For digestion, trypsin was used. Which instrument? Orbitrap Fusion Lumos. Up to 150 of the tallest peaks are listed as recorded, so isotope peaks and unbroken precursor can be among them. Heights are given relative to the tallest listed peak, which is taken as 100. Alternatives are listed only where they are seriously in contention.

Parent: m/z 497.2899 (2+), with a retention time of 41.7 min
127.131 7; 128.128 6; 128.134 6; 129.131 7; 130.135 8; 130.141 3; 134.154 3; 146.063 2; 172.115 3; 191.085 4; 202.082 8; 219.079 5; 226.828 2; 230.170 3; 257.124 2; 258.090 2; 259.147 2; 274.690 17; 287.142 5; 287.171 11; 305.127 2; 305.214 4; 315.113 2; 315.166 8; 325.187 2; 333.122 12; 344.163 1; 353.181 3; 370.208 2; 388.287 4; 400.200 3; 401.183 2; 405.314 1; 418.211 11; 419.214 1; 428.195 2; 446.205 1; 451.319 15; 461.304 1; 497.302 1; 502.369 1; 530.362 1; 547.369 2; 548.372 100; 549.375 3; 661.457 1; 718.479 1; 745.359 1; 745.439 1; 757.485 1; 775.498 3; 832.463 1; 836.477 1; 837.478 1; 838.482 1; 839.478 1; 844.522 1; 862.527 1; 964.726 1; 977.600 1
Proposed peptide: MSGGLPK(tmtpro)
How sure: 99%
Modified residues: a TMTpro tag on K7 | Formula: C37[13C]7H77N9[15N]2O12S | Calculated mass: 992.5649 Da | Bond coverage: 6 of 6
Annotated peaks:
451.319,y1
548.372,y2
661.457,y3
718.479,y4
775.498,y5
862.527,y6
219.079,b2
333.122,b4
446.205,b5
530.362,y2-H2O
844.522,y6-H2O
258.090,b3-H2O
315.113,b4-H2O
428.195,b5-H2O
191.085,a2
305.127,a4
418.211,a5
202.082,internal SGG
315.166,internal SGGL
325.187,internal GGLP
305.214,cleaved tag
127.131,reporter
128.128,reporter
128.134,reporter
129.131,reporter
130.135,reporter
130.141,reporter
134.154,reporter
419.214,a5 M+1
549.375,y2 M+1